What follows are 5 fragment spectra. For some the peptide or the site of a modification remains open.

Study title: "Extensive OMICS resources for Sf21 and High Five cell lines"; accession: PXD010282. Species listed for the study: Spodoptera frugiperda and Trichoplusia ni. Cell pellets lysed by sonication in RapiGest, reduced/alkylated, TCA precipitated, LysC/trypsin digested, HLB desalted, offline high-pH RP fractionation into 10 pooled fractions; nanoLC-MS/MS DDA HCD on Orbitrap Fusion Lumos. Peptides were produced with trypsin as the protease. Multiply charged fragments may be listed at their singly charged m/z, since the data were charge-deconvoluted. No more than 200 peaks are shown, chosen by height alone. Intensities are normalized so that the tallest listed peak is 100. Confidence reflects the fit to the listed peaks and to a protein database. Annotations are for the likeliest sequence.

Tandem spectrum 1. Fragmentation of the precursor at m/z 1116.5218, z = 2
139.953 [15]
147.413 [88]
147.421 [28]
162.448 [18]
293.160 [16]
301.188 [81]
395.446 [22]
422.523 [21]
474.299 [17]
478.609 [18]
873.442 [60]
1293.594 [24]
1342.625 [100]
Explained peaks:
y13	1342.625
y3	301.188
y9	873.442
Candidates:
#1 C(cam)GLGELM(ox)LPENEPGSSIMPGK [60%]

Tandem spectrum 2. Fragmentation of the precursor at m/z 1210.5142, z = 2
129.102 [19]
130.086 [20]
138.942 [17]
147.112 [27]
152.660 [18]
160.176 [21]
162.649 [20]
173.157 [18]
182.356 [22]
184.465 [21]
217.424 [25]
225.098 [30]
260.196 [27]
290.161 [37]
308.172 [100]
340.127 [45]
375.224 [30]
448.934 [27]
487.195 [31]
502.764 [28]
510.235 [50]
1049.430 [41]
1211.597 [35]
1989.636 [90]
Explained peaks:
b3	308.172
b5	510.235
HSD internal	340.127
b9	1049.430
b3-H2O	290.161
HSDF internal	487.195
HS internal	225.098
y3	375.224
y2	260.196
y1	147.112
y1-NH3	130.086
y1-H2O	129.102
Candidates:
#1 AVHSDFYNDFEDLFDDDDLK [90%]
PTMs: none
Elemental formula: C108H146N24O40
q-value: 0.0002

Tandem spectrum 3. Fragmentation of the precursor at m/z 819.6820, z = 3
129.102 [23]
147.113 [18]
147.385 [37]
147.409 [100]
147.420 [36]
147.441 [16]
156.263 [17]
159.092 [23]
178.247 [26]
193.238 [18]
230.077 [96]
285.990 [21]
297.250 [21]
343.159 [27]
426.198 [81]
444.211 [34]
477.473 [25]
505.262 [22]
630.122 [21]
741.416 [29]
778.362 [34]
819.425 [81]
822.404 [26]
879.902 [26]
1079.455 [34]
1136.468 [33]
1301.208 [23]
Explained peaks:
b2	230.077
b4-H2O	426.198
y7	778.362
b4	444.211
y10	1079.455
y11	1136.468
b3	343.159
immonium W	159.092
y1-H2O	129.102
y4	505.262
y1	147.113
Candidates:
#1 DNLTLWTSDM(ox)QGDGESGETEQK [90%]
PTMs: oxidation on M10
Elemental formula: C99H153N27O44S
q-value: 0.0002

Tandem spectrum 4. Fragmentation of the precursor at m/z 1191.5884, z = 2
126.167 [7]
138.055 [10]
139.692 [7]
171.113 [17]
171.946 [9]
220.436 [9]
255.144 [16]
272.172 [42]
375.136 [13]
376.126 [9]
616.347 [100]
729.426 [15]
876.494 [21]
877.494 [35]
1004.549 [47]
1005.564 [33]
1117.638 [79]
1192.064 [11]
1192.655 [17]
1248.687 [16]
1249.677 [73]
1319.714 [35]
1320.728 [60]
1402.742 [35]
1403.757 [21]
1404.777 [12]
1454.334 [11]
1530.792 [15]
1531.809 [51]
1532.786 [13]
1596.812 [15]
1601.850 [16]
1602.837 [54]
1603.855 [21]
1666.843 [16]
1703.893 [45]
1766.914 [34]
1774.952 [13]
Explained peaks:
y6	616.347
y10	1117.638
y9	1004.549
y2	272.172
y12	1319.714
y8	876.494
b2	171.113
y11	1248.687
y15-CH4SO	1601.850
y2-NH3	255.144
y7	729.426
MQD internal	375.136
Candidates:
#1 VAMQDATAQM(ox)AMLQFISSGLPR [85%]
PTMs: oxidation on M10
Elemental formula: C101H168N28O32S3
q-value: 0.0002

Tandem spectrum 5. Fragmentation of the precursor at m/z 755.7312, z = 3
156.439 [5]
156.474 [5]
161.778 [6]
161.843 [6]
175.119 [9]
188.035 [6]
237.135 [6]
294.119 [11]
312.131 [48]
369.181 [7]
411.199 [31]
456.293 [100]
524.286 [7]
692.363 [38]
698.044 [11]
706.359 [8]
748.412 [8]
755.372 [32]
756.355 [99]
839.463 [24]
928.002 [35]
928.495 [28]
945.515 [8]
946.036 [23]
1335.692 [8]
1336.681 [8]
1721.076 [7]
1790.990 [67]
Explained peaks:
y4	456.293
y17-CH4SO	1790.990
b3	312.131
y17(2+)	928.002
b4	411.199
b3-H2O	294.119
y1	175.119
y12-H2O	1335.692
y14(2+)	748.412
b5	524.286
HV internal	237.135
Candidates:
#1 SSHVIVM(ox)AATNRPNSIDPALR [90%]
PTMs: oxidation on M7
Elemental formula: C95H161N31O31S
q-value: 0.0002